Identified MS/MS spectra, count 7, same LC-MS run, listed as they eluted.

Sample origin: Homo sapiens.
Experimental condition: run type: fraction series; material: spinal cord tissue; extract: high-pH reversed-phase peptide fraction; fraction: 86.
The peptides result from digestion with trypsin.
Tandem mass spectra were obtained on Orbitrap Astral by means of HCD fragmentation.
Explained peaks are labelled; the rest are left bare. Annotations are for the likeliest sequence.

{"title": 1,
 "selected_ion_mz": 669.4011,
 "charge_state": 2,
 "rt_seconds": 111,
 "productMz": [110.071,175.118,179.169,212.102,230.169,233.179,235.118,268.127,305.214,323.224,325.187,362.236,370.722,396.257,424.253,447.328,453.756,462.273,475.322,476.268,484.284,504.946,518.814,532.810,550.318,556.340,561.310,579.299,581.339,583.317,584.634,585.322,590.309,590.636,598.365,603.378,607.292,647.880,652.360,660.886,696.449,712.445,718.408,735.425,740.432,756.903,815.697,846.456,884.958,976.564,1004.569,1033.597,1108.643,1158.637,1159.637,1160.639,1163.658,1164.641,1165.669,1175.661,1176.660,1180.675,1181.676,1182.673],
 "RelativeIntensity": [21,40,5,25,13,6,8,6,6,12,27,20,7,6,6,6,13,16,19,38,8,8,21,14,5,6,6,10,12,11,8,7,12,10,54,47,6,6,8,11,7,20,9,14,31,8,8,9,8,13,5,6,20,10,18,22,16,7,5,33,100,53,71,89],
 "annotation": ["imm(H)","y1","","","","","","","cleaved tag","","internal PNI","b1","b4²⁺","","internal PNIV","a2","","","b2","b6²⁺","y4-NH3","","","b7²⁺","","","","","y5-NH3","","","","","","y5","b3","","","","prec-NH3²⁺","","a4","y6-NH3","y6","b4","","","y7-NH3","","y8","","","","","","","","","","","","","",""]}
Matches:
1) (tmtpro)-GLQHPNIVR: 0.99
Calculated mass: 1336.7900 Da | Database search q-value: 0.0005

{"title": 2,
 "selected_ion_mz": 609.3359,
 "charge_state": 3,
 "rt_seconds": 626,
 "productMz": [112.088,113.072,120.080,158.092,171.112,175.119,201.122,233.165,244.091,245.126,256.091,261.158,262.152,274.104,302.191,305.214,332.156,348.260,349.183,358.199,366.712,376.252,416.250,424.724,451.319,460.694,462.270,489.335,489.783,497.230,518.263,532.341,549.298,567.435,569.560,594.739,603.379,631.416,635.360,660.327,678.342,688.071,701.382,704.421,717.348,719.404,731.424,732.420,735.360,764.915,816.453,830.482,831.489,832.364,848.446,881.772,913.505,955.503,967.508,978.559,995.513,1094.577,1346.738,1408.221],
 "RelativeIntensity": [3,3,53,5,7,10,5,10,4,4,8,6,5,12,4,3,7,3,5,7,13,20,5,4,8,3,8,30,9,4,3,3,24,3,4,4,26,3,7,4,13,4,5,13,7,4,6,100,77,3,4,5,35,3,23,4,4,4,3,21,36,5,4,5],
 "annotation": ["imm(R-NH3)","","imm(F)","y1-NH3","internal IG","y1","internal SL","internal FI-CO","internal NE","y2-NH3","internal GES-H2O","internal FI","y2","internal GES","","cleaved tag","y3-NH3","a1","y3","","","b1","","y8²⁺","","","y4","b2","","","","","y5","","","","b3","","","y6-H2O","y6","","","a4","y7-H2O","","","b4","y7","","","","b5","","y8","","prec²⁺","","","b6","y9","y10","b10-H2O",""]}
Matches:
1) (tmtpro)-ALNEVFIGESLSSR: 0.99
Calculated mass: 1824.9906 Da | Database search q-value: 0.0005

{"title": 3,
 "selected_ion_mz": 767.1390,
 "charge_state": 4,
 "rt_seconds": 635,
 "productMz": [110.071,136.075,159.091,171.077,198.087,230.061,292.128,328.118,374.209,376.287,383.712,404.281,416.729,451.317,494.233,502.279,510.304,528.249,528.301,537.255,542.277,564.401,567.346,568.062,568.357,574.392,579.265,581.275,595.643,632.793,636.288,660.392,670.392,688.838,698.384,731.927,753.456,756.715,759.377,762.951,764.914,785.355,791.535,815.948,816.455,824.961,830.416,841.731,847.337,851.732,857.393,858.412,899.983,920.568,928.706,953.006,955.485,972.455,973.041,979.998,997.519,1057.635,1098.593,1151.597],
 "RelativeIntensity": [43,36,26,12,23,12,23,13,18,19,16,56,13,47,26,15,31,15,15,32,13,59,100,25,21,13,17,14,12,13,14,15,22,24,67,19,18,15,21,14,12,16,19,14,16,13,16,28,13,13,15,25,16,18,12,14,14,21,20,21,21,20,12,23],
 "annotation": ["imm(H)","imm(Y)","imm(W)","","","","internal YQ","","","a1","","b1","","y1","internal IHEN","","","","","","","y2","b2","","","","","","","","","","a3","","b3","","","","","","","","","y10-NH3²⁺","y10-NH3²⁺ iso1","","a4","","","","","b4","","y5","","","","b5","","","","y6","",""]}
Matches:
1) (tmtpro)-VYMC(cam)NTESEWYQIHENIIK(tmtpro): 0.99
Calculated mass: 3064.5284 Da | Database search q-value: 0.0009

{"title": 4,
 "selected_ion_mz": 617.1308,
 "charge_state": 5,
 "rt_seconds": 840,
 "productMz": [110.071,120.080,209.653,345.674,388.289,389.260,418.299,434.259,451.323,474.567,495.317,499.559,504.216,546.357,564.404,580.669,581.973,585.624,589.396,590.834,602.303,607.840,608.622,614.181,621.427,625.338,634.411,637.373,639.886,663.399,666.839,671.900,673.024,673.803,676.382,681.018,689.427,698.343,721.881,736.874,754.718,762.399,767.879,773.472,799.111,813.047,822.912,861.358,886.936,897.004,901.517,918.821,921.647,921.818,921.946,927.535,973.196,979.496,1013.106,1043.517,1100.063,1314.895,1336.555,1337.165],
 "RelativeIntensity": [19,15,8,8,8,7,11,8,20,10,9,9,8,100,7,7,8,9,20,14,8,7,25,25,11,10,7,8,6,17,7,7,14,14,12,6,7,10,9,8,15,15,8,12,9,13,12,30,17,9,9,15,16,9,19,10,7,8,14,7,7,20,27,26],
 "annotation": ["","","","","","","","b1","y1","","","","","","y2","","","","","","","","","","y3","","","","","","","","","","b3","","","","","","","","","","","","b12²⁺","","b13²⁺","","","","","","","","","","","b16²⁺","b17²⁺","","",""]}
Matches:
1) (tmtpro)-EIEMASEERPPAQALEIMMGLK(tmtpro): 0.90
Calculated mass: 3080.6205 Da | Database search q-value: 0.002

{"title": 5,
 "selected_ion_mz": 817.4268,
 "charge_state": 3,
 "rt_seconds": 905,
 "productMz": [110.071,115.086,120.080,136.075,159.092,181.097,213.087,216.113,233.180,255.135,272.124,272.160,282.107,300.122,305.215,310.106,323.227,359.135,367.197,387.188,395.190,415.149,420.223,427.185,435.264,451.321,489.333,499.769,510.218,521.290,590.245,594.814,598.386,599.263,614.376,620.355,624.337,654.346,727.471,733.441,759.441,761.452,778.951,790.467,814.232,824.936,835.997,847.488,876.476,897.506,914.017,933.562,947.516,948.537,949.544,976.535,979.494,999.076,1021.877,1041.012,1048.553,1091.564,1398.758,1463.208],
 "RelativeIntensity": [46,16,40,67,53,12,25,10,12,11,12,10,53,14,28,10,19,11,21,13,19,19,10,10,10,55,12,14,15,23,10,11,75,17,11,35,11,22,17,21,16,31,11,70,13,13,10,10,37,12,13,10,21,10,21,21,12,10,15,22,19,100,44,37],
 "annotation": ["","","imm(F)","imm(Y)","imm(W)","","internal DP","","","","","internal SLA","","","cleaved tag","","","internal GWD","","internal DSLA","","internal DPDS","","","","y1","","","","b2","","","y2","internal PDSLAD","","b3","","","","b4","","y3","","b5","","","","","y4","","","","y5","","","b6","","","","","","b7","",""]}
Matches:
1) (tmtpro)-SEVLGWDPDSLADYFK(tmtpro): 0.99
Calculated mass: 2449.2662 Da | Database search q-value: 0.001

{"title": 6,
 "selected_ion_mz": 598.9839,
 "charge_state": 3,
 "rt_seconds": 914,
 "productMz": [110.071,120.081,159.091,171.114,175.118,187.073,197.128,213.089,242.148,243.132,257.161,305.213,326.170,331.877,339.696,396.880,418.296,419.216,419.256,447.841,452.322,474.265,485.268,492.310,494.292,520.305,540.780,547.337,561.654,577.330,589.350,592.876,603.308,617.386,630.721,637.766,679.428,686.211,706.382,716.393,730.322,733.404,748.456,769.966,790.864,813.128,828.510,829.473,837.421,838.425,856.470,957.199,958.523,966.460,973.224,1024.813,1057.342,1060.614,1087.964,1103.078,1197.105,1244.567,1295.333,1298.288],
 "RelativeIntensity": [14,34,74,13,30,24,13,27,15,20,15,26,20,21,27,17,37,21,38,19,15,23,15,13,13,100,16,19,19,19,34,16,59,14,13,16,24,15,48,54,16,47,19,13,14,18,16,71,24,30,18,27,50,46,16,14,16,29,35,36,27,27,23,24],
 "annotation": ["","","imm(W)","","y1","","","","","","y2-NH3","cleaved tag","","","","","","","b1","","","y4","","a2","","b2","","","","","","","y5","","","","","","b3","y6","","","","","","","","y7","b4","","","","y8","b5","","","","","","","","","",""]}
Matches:
1) (tmtpro)-NTWMELLEEAVR: 0.99
Calculated mass: 1793.9307 Da | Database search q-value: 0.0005

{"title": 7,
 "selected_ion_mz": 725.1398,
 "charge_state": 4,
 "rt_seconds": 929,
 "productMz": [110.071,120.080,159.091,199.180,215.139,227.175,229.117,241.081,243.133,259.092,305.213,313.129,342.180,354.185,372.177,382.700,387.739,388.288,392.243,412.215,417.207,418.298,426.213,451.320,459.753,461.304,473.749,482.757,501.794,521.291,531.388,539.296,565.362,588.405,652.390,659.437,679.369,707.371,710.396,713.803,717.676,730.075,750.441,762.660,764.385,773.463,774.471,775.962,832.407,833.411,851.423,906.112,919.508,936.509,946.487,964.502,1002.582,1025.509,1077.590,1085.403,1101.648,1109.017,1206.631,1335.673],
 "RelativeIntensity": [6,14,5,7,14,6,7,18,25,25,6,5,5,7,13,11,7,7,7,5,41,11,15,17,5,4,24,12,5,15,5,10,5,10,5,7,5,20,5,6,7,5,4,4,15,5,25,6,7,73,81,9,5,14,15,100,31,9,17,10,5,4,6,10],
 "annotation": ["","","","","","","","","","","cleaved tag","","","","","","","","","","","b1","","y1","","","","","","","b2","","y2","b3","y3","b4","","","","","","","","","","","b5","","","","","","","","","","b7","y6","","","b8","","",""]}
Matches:
1) (tmtpro)-ILGADLDVVMSLNNLDEESNK(tmtpro): 0.90
Calculated mass: 2896.5349 Da | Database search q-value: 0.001